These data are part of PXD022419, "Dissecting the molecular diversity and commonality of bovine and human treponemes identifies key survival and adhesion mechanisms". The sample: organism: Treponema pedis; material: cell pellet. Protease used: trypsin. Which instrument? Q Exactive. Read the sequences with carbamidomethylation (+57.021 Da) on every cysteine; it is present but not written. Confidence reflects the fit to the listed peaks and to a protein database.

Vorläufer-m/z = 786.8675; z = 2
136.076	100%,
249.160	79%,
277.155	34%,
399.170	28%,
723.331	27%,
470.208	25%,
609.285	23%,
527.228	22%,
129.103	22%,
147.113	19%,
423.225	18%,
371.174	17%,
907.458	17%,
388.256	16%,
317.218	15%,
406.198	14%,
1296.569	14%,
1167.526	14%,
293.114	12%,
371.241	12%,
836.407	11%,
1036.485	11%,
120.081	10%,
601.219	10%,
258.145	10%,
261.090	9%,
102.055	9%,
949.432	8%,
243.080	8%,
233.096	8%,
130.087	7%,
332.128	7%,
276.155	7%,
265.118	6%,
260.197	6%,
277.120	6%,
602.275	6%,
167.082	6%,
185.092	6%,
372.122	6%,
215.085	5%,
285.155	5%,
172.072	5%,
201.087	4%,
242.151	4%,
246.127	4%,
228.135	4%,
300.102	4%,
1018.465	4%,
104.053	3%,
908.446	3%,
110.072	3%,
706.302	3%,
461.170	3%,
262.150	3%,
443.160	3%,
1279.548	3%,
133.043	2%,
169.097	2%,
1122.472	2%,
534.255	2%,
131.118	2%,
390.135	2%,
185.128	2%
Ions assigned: 147.113 is y1, 276.155 is y2, 423.225 is y3, 609.285 is y5, 723.331 is y6, 836.407 is y7, 907.458 is y8, 1036.485 is y9, 1167.526 is y10, 1296.569 is y11, 277.155 is b2, 406.198 is b3, 129.103 is y1-H2O, 130.087 is y1-NH3, 258.145 is y2-H2O, 534.255 is y4-H2O, 706.302 is y6-NH3, 1018.465 is y9-H2O, 1279.548 is b11-H2O, 249.160 is a2, 172.072 is int(NG), 185.128 is int(AI), 201.087 is int(EA), 228.135 is int(IN), 233.096 is int(EM-CO), 243.080 is int(EM-H2O), 261.090 is int(EM), 265.118 is int(YE-CO), 277.120 is int(EF), 285.155 is int(ING), 293.114 is int(YE), 332.128 is int(MEA), 372.122 is int(EME-H2O), 390.135 is int(EME), 461.170 is int(EMEA), 102.055 is immonium E, 104.053 is immonium M, 120.081 is immonium F, 136.076 is immonium Y
Best hit: LYEMEAINGEFEK
Confidence in the match: very high, 99%
Modified residues: none; Chemical formula: C70H105N15O24S; Monoisotopic mass: 1571.7178 Da; Intensity explained: 72%; Bond coverage: 10 of 12; From protein: proton-translocating NAD(P)(+) transhydrogenase (pntB, S5ZVB0); Location: 573-585; Observed mass: 1571.720 Da